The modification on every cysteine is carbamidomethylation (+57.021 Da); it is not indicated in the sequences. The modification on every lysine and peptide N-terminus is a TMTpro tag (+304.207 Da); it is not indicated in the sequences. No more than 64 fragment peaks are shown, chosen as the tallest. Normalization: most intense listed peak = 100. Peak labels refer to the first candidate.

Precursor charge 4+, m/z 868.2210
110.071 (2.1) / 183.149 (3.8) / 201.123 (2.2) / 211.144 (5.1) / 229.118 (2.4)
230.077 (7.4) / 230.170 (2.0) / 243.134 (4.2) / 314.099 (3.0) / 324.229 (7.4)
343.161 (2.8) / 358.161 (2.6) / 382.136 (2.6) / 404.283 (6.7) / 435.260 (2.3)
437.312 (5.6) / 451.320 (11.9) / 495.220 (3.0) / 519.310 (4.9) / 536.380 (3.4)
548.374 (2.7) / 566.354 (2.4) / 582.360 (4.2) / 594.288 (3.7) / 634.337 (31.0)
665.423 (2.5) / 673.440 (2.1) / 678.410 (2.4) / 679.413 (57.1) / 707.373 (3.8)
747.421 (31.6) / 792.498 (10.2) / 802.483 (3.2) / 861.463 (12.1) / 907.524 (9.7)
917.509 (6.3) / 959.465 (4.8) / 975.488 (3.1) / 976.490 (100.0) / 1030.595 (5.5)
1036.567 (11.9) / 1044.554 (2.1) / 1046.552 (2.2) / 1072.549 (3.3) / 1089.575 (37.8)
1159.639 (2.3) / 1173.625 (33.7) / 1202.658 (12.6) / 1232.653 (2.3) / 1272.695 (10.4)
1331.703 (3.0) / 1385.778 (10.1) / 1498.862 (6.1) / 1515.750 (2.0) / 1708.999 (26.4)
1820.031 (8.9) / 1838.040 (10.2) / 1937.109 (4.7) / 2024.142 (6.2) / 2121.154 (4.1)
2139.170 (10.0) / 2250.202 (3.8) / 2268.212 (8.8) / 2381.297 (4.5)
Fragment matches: Imm-H at 110.071, PI-CO internal at 183.149, DL-CO internal at 201.123, PI internal at 211.144, DL internal at 229.118, ND internal at 230.077, LE internal at 243.134, PII internal at 324.229, DLN internal at 343.161, LED internal at 358.161, HED internal at 382.136, b1+ at 404.283, PIIL internal at 437.312, y1+ at 451.320, HEDI internal at 495.220, b2+ at 519.310, PIILV internal at 536.380, y2+ at 582.360, b3+ at 634.337, PIILVH internal at 673.440, y3+ at 679.413, b4+ at 747.421, y4+ at 792.498, b5+ at 861.463, y5+ at 907.524, b6-NH3+ at 959.465, b6+ at 976.490, y6+ at 1036.567, b7-NH3+ at 1072.549, b7+ at 1089.575, y7+ at 1173.625, b8+ at 1202.658, y8+ at 1272.695, b9+ at 1331.703, y9+ at 1385.778, y10+ at 1498.862, b11-H2O+ at 1515.750, y12+ at 1708.999, y13-H2O+ at 1820.031, y13+ at 1838.040, y14+ at 1937.109, y15+ at 2024.142, y16-H2O+ at 2121.154, y16+ at 2139.170, y17-H2O+ at 2250.202, y17+ at 2268.212, y18+ at 2381.297
Potential peptides:
#1 VDDLNDLLEDSVEPIILVHEDIPMK, probability 99%
Modified residues: only the fixed ones
Calculated monoisotopic mass: 3468.8559 Da
Matched intensity: 92%
Cleavages seen: 23 of 24
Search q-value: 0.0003
Protein's organism: Rattus norvegicus
Measured neutral mass: 3468.855 Da
Residues the ladder does not order: P14-I15

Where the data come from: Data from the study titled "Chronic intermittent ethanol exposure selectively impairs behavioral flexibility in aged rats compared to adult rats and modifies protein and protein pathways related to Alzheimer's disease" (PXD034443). Species: Rattus norvegicus. The sample: material: hippocampus; time: young adult (8 weeks old at start); tmt mix: ethanol gavage and water gavage rats; fraction: 18. Cleaved with trypsin. Acquisition was done on Q Exactive HF.